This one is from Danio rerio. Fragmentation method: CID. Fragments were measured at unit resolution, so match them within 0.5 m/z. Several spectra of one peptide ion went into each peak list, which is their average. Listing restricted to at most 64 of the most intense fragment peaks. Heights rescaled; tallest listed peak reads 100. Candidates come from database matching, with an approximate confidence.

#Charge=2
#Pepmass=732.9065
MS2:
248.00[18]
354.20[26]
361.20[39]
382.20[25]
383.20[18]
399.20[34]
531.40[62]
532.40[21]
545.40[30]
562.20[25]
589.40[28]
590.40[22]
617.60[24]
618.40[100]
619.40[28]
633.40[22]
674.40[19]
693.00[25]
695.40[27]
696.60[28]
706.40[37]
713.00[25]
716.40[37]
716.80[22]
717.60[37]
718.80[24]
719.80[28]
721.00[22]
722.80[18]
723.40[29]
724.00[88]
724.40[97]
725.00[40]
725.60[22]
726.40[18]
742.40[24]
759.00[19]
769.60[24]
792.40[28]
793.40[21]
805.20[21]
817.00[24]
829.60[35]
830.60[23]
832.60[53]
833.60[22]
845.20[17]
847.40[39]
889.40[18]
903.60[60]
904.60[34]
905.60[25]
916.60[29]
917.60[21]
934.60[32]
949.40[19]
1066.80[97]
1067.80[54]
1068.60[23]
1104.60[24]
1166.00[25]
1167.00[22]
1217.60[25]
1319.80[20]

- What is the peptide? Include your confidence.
  GGGQVYATLSGLLTK (99%)

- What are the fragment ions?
  361.20 y3, 531.40 y5, 618.40 y6, 832.60 y8, 903.60 y9, 1066.80 y10, 399.20 b5, 562.20 b6, 633.40 b7, 847.40 b9, 934.60 b10, 1104.60 b12, 1217.60 b13, 382.20 b5-17, 716.40 b8-18, 724.40 precursor-18(2+), 532.40 y5 M+1, 619.40 y6 M+1, 833.60 y8 M+1, 904.60 y9 M+1, 1067.80 y10 M+1

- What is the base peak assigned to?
  m/z 618.40 represents y6, namely the last 6 residues (SGLLTK), charge 1+.

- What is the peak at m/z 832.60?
  The signal at m/z 832.60 is annotated y8: the last 8 residues (TLSGLLTK), charge 1+.